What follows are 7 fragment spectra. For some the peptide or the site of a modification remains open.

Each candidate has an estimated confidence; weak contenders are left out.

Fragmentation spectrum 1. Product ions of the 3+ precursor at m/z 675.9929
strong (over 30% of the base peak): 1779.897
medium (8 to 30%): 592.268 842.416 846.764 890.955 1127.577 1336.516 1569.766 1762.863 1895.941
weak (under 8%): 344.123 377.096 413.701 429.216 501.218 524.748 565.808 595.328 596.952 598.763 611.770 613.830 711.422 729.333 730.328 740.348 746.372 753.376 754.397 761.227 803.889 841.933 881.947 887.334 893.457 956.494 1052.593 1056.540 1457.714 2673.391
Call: MDPLNDNVATLLHQSSDR - 0.99
Marked peaks: b3+ at 344.123, y5+ at 592.268, y11++ at 613.830, y6+ at 729.333, y15++ at 841.933, y7+ at 842.416, y16-NH3++ at 881.947, y9+ at 1056.540, y10+ at 1127.577, y14+ at 1569.766, y16-NH3+ at 1762.863, y16+ at 1779.897

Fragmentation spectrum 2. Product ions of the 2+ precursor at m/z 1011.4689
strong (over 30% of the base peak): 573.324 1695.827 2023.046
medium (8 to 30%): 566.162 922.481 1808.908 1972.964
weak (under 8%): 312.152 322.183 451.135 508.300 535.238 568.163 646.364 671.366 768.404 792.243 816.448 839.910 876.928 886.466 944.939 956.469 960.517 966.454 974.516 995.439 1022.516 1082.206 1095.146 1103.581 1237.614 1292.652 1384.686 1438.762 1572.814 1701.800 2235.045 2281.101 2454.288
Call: C[Cysteinyl]VEDPETGLC[Carbamidomethyl]LLPLTDK - 0.40
Marked peaks: b3+ at 451.135, b4+ at 566.162, y5+ at 573.324, y12-H2O++ at 671.366, b6+ at 792.243, y13-H2O+ at 1438.762

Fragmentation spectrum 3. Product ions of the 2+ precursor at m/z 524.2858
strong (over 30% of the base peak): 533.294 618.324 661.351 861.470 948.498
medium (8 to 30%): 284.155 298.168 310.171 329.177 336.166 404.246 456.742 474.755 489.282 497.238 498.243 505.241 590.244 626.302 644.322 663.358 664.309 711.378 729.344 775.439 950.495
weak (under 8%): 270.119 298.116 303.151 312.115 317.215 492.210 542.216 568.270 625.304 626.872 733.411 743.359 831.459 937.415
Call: VSSLQESGLK - 0.99
Marked peaks: y3+ at 317.215, y4+ at 404.246, y9++ at 474.755, y5+ at 533.294, b6-H2O+ at 626.302, b6+ at 644.322, y6+ at 661.351, y8+ at 861.470, y9+ at 948.498

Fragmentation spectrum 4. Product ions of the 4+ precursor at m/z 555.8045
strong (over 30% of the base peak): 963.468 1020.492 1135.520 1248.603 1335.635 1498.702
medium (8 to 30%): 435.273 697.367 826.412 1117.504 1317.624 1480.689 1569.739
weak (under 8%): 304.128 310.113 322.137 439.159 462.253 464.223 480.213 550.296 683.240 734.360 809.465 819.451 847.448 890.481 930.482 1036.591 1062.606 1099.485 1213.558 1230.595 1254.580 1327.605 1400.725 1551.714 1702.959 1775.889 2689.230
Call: no confident match

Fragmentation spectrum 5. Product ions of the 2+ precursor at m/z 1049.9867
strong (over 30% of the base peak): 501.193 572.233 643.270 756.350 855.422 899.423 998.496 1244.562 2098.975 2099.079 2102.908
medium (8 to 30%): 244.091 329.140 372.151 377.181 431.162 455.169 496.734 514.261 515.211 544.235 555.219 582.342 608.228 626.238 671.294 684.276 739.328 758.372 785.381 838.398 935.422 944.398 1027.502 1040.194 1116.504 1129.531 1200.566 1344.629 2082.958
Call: DQQEAALVDMVNDGVED[Dehydrated]LR - 0.50 or DQQEAALVDMVNDGVE[Dehydrated]DLR - 0.25 or DQQEAALVDMVND[Dehydrated]GVEDLR - 0.10
Too few site-determining ions to place the modification firmly.
Marked peaks, assuming the first: b2+ at 244.091, b3+ at 372.151, b4+ at 501.193, y4+ at 514.261, a5+ at 544.235, b5+ at 572.233, b6-NH3+ at 626.238, b6+ at 643.270, b7-NH3+ at 739.328, b7+ at 756.350, y7+ at 785.381, b8-NH3+ at 838.398, b8+ at 855.422, y8+ at 899.423, y9+ at 998.496, y10+ at 1129.531, b11+ at 1200.566, y11+ at 1244.562, precursor+ at 2098.975

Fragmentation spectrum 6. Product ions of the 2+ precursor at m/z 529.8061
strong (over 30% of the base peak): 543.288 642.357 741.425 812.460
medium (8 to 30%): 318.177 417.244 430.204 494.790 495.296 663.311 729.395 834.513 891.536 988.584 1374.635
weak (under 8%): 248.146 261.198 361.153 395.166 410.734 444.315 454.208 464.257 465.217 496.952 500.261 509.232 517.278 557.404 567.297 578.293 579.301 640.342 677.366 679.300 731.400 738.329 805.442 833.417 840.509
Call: VFAVVITD[Dehydrated]GR - 0.50 or VFAVVIT[Dehydrated]DGR - 0.40
Too few site-determining ions to place the modification firmly.
Marked peaks, assuming the first: b3+ at 318.177, y4+ at 430.204, y5+ at 543.288, y6+ at 642.357, y7+ at 741.425, y8+ at 812.460

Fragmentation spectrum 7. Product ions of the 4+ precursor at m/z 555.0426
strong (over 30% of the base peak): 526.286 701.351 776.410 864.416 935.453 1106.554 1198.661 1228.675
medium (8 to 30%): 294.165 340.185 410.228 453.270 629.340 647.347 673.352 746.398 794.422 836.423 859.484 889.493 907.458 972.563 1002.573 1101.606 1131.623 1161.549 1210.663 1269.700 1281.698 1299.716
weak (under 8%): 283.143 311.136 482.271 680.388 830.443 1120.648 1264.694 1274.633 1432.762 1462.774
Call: RHPYFYAPELLFFAK[Hex]R - 0.40
Marked peaks: b2+ at 294.165, int PEL at 340.185, int PELL at 453.270, b5+ at 701.351, y5+ at 830.443, a6+ at 836.423, b6+ at 864.416, a7+ at 907.458, b7+ at 935.453, b9+ at 1161.549, y9-H2O+ at 1264.694, b10+ at 1274.633

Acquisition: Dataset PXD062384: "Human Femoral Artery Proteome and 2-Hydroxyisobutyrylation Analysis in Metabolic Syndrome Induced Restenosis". This sample is of Homo sapiens origin. Protease used: trypsin. The measurements were made on timsTOF Pro. Processing: isotope clusters collapsed and converted to charge 1; other peaks left as measured.